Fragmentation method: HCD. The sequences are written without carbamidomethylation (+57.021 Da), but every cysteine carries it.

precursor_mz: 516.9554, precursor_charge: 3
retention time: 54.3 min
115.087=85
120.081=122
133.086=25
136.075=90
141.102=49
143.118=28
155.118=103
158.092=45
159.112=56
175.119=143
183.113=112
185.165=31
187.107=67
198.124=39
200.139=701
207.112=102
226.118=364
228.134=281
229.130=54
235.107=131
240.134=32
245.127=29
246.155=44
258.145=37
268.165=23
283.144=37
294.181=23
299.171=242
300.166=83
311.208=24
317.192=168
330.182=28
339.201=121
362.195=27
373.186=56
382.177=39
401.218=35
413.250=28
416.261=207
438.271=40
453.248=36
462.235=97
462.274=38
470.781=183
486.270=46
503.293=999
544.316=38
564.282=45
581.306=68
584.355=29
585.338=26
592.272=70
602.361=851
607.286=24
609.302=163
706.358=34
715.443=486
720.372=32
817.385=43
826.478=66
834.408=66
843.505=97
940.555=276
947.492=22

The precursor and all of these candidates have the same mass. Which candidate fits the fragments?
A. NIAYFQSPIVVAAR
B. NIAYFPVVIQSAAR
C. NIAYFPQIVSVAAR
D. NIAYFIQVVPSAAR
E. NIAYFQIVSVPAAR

It is C, NIAYFPQIVSVAAR.

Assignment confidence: 99%
Matched peaks: 503.293 y5, 602.361 y6, 200.139 a2, 715.443 y7, 226.118 internal PQ, 228.134 b2, 940.555 y9, 299.171 b3, 416.261 y4, 470.781 y9++, 317.192 y3, 609.302 b5, 175.119 y1, 235.107 internal AY, 120.081 imm(F), 339.201 internal PQI, 207.112 internal AY-CO, 462.235 b4, 843.505 y8, 136.075 imm(Y), 300.166 y3-NH3, 592.272 b5-NH3, 581.306 a5, 187.107 internal VS, 834.408 b7, 826.478 y8-NH3, 373.186 internal FPQ, 159.112 internal VS-CO, 229.130 y2-NH3, 486.270 y5-NH3, 158.092 y1-NH3, 246.155 y2, 817.385 b7-NH3, 438.271 internal PQIV, 198.124 internal PQ-CO, 382.177 internal AYF, 544.316 y10++, 258.145 internal SVA, 706.358 b6, 240.134 internal SVA-H2O, 584.355 y6-H2O, 245.127 internal FP, 413.250 y8-H2O++, 585.338 y6-NH3, 947.492 b8